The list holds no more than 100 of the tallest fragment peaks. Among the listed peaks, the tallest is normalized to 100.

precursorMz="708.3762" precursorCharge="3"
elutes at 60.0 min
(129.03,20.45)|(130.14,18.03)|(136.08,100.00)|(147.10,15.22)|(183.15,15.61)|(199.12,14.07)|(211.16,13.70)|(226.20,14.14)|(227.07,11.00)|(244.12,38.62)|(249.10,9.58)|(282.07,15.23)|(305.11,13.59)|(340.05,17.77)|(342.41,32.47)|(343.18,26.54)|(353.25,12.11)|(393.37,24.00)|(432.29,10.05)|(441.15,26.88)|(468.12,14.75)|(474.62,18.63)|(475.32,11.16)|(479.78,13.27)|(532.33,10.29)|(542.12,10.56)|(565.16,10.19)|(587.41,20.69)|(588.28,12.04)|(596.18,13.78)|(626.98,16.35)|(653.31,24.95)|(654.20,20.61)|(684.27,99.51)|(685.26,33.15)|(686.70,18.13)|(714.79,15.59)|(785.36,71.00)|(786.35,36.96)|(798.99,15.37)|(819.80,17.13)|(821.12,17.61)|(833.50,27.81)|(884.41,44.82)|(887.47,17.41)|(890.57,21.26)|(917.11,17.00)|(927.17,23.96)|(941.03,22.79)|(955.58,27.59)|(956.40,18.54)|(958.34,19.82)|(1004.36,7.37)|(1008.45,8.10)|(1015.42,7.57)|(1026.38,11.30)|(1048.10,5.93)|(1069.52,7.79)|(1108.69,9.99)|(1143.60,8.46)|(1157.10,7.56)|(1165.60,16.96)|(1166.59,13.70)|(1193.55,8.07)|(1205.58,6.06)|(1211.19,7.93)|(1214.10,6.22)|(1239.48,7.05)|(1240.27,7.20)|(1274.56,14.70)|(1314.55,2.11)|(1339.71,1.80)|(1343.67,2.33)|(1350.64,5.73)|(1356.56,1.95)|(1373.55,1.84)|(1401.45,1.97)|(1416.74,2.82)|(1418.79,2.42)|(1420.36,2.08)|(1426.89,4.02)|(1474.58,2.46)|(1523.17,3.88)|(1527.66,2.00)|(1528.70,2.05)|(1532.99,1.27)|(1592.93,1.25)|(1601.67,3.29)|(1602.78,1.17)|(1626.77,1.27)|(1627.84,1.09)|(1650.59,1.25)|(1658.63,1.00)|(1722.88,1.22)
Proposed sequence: AAYPELQNAPLAVTPSQQPK, 0.99
Calculated mass: 2122.1059 Da
Neutral mass: 2122.107 Da
Stretches of unproven order: A2-E5, L6-Q7, P10-L11, S16-Q18
Assignments:
m/z 129.03: y_1-H2O+
m/z 136.08: imm(Y)
m/z 147.10: y_1+
m/z 226.20: y_2-H2O+
m/z 244.12: y_2+
m/z 342.41: y_6++
m/z 393.37: y_7++
m/z 532.33: b_5+
m/z 587.41: y_5+
m/z 684.27: y_6+
m/z 685.26: y_6+ isotope
m/z 785.36: y_7+
m/z 786.35: y_7+ isotope
m/z 884.41: y_8+
m/z 887.47: b_8+
m/z 955.58: y_9+
m/z 956.40: y_9+ isotope
m/z 958.34: b_9+
m/z 1026.38: y_19++
m/z 1165.60: y_11+
m/z 1166.59: y_11+ isotope
m/z 1239.48: b_12+
m/z 1350.64: y_13+

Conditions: The sample is from Xenopus laevis. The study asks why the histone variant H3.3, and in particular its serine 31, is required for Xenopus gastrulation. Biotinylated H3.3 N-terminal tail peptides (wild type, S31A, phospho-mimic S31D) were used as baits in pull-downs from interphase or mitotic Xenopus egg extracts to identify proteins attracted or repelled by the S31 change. Sample conditions: material: egg extract; extract: biotinylated H3.3 N-terminal tail peptide pull-down, streptavidin beads. Enzymatic digestion was performed using trypsin. The instrument was Orbitrap Fusion, and the fragmentation method was HCD. The fragment scans are low resolution (about ±0.5 m/z).